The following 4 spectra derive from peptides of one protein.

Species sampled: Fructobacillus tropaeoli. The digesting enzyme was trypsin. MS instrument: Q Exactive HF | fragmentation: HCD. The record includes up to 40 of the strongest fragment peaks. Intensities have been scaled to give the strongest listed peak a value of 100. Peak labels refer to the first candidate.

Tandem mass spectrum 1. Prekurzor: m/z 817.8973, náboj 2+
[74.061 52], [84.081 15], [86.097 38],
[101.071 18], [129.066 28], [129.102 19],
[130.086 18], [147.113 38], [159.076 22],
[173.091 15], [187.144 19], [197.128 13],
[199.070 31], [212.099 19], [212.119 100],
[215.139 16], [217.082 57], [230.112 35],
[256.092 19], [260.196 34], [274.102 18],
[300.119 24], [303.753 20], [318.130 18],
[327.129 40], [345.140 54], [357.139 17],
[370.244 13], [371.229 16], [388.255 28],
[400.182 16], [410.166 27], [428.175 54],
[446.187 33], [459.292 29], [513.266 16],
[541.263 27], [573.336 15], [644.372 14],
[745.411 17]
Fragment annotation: 74.06 is T immonium | 84.08 is K-NH3 immonium | 86.10 is L/I immonium | 101.07 is a2+ | 129.07 is b2+ | 129.10 is y1-H2O+ | 130.09 is y1-NH3+ | 147.11 is y1+ | 159.08 is int GT | 173.09 is int TA | 187.14 is int TL-CO | 197.13 is int TL-H2O | 199.07 is int TD-H2O | 215.14 is int TL | 217.08 is int TD | 230.11 is b3+ | 256.09 is int GTD-H2O | 260.20 is y2+ | 274.10 is int GTD | 300.12 is int TDT-H2O | 318.13 is int TDT | 327.13 is b4-H2O+ | 345.14 is b4+ | 370.24 is y3-H2O+ | 371.23 is y3-NH3+ | 388.26 is y3+ | 428.18 is b5-H2O+ | 446.19 is b5+ | 459.29 is y4+ | 541.26 is b6-H2O+ | 573.34 is y5+ | 644.37 is y6+
Leading candidate: AGTDTLDTDTANAQLK
Posterior probability: 99%

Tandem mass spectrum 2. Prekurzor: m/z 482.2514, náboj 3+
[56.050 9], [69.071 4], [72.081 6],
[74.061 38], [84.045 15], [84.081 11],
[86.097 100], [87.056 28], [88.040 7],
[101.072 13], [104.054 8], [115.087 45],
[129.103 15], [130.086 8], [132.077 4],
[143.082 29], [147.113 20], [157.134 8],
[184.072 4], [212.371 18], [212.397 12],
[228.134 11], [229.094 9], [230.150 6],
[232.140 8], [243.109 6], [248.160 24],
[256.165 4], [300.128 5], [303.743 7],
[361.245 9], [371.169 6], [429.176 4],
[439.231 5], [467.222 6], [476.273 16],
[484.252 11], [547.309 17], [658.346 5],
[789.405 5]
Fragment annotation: 74.06 is y1++ | 84.05 is Q-NH3 immonium | 84.08 is K-NH3 immonium | 86.10 is L/I immonium | 87.06 is N immonium | 88.04 is D immonium | 101.07 is Q immonium | 115.09 is a2+ | 129.10 is y1-H2O+ | 130.09 is y1-NH3+ | 143.08 is b2+ | 147.11 is y1+ | 228.13 is int IN | 229.09 is int NN | 230.15 is y2-H2O+ | 243.11 is int NQ | 248.16 is y2+ | 256.17 is b3+ | 300.13 is int NNA | 361.25 is y3+ | 429.18 is int NQAD | 467.22 is b5-NH3+ | 476.27 is y4+ | 484.25 is b5+ | 547.31 is y5+ | 658.35 is y6-NH3+ | 789.41 is y7+
Leading candidate: AAINNATNQADITK
Posterior probability: 99%

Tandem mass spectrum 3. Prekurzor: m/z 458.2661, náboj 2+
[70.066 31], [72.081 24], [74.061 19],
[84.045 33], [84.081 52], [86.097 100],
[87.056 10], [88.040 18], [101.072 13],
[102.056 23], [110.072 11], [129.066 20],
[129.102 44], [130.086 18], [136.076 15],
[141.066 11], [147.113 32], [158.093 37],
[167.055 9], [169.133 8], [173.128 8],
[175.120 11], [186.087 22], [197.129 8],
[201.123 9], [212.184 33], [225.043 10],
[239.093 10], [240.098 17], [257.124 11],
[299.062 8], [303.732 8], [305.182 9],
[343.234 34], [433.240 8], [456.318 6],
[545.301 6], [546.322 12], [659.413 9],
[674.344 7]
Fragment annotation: 84.05 is Q-NH3 immonium | 84.08 is K-NH3 immonium | 86.10 is L/I immonium | 87.06 is a1+ | 101.07 is Q immonium | 129.10 is y1-H2O+ | 130.09 is y1-NH3+ | 147.11 is y1+ | 158.09 is a2+ | 186.09 is b2+ | 201.12 is y2-NH3+ | 240.10 is b3-NH3+ | 257.12 is b3+ | 305.18 is y3+ | 433.24 is y4+ | 546.32 is y5+ | 659.41 is y6+
Leading candidate: NAAILQSAK
Posterior probability: 99%

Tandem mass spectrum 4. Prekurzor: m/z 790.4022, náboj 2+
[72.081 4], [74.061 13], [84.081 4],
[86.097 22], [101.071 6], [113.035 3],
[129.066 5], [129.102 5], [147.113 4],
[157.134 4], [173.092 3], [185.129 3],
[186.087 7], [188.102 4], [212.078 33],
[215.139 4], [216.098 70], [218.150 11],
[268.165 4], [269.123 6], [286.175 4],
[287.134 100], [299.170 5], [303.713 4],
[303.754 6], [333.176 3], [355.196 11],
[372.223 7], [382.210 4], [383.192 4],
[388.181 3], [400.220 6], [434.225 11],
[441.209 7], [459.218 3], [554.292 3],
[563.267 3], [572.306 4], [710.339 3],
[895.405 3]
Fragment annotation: 74.06 is a1+ | 84.08 is K-NH3 immonium | 86.10 is L/I immonium | 101.07 is Q immonium | 129.10 is y1-H2O+ | 147.11 is y1+ | 157.13 is int AI-CO | 173.09 is int TA | 185.13 is int AI | 186.09 is int NA | 188.10 is a2+ | 215.14 is int IT | 216.10 is b2+ | 218.15 is y2+ | 268.17 is int AIT-H2O | 269.12 is b3-H2O+ | 286.18 is int AIT | 287.13 is b3+ | 299.17 is int NAI | 333.18 is y3+ | 372.22 is a4+ | 382.21 is b4-H2O+ | 383.19 is b4-NH3+ | 400.22 is b4+ | 434.23 is y4+ | 554.29 is b6-H2O+ | 563.27 is y5+ | 572.31 is b6+ | 710.34 is y6+
Leading candidate: TNAITALGQFETDAK
Posterior probability: 99%

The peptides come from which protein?
Exopolysaccharide export protein/domain GumC/Wzc1 (GumC) (R53137_KAKDMLNK_00104, A0ABN9YNG7).